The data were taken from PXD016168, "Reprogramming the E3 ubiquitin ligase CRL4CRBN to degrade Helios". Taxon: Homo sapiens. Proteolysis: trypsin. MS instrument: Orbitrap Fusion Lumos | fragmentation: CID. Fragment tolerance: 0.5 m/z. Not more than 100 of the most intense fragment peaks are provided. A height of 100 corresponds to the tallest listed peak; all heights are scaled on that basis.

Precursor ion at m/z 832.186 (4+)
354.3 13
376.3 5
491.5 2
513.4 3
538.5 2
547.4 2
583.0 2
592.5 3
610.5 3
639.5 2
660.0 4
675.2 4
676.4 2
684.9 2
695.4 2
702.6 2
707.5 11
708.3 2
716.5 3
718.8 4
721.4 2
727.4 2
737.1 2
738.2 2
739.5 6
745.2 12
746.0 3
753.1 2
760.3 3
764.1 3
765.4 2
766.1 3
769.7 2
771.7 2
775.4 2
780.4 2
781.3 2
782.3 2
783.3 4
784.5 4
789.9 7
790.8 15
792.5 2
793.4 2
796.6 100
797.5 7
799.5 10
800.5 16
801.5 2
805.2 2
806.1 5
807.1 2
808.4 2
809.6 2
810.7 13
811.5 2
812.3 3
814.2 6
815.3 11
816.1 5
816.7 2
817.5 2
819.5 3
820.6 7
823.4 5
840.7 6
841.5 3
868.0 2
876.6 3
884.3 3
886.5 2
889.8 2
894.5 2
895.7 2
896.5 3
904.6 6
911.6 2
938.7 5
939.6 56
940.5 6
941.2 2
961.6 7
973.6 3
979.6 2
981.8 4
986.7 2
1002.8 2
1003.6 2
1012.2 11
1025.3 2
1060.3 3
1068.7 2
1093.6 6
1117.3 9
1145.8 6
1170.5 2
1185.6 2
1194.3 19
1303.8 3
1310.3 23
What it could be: {"(tmt)-FNTFAEPGPITNQTFLC(cam)SHGGIPPHK(tmt)": 0.99}
Modifications: a TMT 6/10/11-plex tag on the N-terminus, carbamidomethylation on C17 and a TMT 6/10/11-plex tag on K26
Calculated monoisotopic mass: 3324.7119 Da
Bond coverage: 14 of 25
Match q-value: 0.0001
Source protein: Ubiquitin carboxyl-terminal hydrolase 20 (USP20, Q9Y2K6)
Position in protein: 720-745
Organism: Homo sapiens
Precursor neutral mass: 3324.715 Da
Order taken from the database: F1-F4, Q13-G21
Annotated peaks:
- 354.3: y4^2
- 376.3: y1
- 513.4: y2
- 610.5: y3
- 707.5: y4
- 708.3: y4 iso1
- 739.5: b4
- 745.2: y18^3
- 790.8: y20-H2O^3 or y20-NH3^3
- 796.6: y20^3
- 810.7: b5
- 811.5: b5 iso1
- 815.3: b13-H2O^2
- 820.6: y5
- 904.6: y14^2
- 939.6: b6
- 940.5: b6 iso1
- 961.6: y15^2
- 1012.2: y16^2
- 1068.7: y17^2
- 1093.6: b8
- 1117.3: y18^2
- 1145.8: y19^2
- 1194.3: y20^2
- 1303.8: b10
- 1310.3: b22^2